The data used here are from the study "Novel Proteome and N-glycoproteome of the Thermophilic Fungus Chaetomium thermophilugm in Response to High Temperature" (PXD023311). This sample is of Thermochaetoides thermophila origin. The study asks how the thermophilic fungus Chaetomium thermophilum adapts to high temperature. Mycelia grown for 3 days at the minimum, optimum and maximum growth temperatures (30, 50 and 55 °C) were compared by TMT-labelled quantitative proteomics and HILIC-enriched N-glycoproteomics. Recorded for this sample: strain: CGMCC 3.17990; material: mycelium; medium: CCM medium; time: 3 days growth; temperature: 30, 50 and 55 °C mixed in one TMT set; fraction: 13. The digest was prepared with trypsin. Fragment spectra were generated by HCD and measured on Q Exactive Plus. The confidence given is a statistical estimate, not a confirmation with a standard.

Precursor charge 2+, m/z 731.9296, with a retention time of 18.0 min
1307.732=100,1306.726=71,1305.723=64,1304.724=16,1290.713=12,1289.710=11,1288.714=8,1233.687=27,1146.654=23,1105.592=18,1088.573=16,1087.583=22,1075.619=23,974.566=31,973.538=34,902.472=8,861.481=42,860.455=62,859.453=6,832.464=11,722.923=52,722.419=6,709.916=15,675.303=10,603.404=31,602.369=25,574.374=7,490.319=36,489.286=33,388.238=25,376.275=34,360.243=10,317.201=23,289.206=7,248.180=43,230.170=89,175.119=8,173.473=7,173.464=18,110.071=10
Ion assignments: {"230.170": "tag ion", "289.206": "a1", "317.201": "b1", "360.243": "a2", "376.275": "y1", "388.238": "b2", "489.286": "b3", "490.319": "y2", "574.374": "a4", "602.369": "b4", "603.404": "y3", "722.923": "precursor-H2O++", "832.464": "a6", "860.455": "b6", "861.481": "y5", "973.538": "b7", "974.566": "y6", "1075.619": "y7", "1087.583": "b8", "1146.654": "y8"}
Best match: (+229.16)-SATLEEINK(+229.16)
Confidence: near certain
Modifications: a TMT 6/10/11-plex tag on the N-terminus and a TMT 6/10/11-plex tag on K9 | Elemental formula: C58[13C]8H113N13[15N]2O21 | Error: +0.1 ppm | Cleavages seen: 7 of 8 | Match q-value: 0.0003 | Protein: J domain-containing protein (CTHT_0059260, G0SD80) | Protein positions: 47-55 | Taxon: Chaetomium thermophilum | Measured neutral mass: 1461.845 Da